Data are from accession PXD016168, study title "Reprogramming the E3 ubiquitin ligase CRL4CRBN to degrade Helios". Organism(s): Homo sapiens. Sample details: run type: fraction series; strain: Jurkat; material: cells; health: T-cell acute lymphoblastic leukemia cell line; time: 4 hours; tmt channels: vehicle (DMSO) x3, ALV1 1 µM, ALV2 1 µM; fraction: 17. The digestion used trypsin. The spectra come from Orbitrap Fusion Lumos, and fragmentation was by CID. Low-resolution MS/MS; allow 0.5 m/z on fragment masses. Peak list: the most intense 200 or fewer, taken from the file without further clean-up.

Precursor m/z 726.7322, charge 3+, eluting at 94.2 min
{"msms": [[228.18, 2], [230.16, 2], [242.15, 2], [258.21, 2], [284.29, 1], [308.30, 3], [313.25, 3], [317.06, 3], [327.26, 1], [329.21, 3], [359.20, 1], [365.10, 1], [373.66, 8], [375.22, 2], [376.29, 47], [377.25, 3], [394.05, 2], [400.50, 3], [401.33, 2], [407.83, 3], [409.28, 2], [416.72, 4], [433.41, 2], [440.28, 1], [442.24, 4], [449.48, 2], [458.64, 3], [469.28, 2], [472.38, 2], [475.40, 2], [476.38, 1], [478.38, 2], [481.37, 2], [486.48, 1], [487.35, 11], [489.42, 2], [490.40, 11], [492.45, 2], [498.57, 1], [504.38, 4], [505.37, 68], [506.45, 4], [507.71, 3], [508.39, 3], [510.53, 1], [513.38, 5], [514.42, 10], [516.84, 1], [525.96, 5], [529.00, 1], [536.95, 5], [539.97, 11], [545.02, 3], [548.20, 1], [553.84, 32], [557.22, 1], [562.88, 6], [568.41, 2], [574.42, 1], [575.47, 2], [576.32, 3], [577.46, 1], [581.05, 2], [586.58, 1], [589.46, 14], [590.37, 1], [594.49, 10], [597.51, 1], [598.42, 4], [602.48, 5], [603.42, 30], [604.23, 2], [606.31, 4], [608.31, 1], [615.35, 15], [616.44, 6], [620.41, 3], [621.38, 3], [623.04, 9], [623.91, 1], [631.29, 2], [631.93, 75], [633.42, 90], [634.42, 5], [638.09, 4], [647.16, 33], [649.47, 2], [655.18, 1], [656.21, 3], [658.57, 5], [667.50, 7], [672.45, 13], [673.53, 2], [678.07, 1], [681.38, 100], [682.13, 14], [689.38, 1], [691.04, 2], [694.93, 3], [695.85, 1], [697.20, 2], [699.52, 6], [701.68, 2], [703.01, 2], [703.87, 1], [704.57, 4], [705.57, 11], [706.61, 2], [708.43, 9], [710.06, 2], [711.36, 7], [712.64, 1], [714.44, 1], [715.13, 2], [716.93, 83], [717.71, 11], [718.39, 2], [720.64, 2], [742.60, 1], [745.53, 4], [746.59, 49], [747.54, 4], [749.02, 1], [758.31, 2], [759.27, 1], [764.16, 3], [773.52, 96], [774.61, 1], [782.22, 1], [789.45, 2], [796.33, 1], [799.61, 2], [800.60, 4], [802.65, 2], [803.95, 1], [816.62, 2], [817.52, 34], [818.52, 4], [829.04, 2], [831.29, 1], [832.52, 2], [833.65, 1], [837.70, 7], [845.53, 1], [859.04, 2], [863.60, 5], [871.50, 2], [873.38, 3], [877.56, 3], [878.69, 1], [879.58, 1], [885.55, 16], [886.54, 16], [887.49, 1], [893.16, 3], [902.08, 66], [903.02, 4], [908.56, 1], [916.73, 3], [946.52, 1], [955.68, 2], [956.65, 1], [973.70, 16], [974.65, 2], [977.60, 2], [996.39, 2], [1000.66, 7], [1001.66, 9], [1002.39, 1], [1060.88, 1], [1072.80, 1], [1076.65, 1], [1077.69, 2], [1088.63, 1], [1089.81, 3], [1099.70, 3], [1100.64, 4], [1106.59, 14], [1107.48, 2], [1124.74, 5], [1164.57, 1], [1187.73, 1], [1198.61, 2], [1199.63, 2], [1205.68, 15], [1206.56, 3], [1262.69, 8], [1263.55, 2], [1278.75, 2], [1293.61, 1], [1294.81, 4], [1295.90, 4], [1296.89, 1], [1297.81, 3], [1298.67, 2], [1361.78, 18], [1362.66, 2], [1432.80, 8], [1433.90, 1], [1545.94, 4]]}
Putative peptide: (tmt)-VYQNENEVGVAIQEK(tmt)
Estimated confidence: almost certain
Other possibilities: nothing close
PTMs: a TMT 6/10/11-plex tag on the N-terminus and a TMT 6/10/11-plex tag on K15; Error: +0.6 ppm; Intensity explained: 65%; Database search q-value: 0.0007; Observed mass: 2177.175 Da; Order not fixed by the main ion series: Y2-Q3, N4-E5
Explained peaks: 329.21 (b1), 376.29 (y1), 377.25 (y1 isotope), 487.35 (y7++ or y2-H2O), 505.37 (y2), 506.45 (y2 isotope), 536.95 (y8++), 553.84 (b7++), 594.49 (b8-H2O++), 603.42 (b8++), 615.35 (y3-H2O), 620.41 (b3), 623.04 (b9-H2O++), 631.93 (b9++), 633.42 (y3), 634.42 (y3 isotope), 658.57 (y10++), 672.45 (b10-H2O++), 681.38 (b10++), 716.93 (b11++), 746.59 (y4), 747.54 (y4 isotope), 773.52 (b12++), 817.52 (y5), 818.52 (y5 isotope), 863.60 (b5), 902.08 (b14++), 973.70 (y7), 974.65 (y7 isotope), 977.60 (b6), 1106.59 (b7), 1107.48 (b7 isotope), 1205.68 (b8), 1206.56 (b8 isotope), 1262.69 (b9), 1263.55 (b9 isotope), 1361.78 (b10), 1362.66 (b10 isotope), 1432.80 (b11), 1433.90 (b11 isotope), 1545.94 (b12)